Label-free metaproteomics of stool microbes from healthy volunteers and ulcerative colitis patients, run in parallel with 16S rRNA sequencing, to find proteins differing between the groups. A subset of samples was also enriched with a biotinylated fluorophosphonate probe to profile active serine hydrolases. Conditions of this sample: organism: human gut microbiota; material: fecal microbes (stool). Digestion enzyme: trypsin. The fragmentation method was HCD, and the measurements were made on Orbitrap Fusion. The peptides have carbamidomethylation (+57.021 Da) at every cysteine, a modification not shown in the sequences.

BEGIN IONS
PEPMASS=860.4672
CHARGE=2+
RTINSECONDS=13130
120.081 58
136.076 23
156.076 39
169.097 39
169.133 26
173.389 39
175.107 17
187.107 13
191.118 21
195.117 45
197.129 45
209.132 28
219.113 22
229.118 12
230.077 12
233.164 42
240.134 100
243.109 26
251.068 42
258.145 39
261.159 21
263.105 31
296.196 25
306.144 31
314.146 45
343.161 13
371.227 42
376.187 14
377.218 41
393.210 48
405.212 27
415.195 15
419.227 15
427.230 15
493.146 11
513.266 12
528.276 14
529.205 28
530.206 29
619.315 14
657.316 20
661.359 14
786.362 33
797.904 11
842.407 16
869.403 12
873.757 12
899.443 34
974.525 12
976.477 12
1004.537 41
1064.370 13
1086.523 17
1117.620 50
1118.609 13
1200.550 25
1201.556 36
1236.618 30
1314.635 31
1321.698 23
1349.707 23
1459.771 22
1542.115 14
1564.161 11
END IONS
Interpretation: LFDNILGDVVQIPVVG, carrying a sodium ion in place of a proton (+21.982 Da) at an undetermined site
Probability correct: 20%
Alternatives: LFDNILGDVVQLPVVG plus a sodium ion in place of a proton (+21.982 Da), site not determined (prob. 20%); something unlisted (prob. 60%)
Assignments (first sequence): 120.081 = Imm-F, 175.107 = y2+, 233.164 = a2+, 261.159 = b2+, 296.196 = PVV internal, 343.161 = DNI internal, 371.227 = y4+, 376.187 = b3+, 1004.537 = y10+, 1117.620 = y11+, 1236.618 = b11+, 1349.707 = b12+, 1459.771 = y14+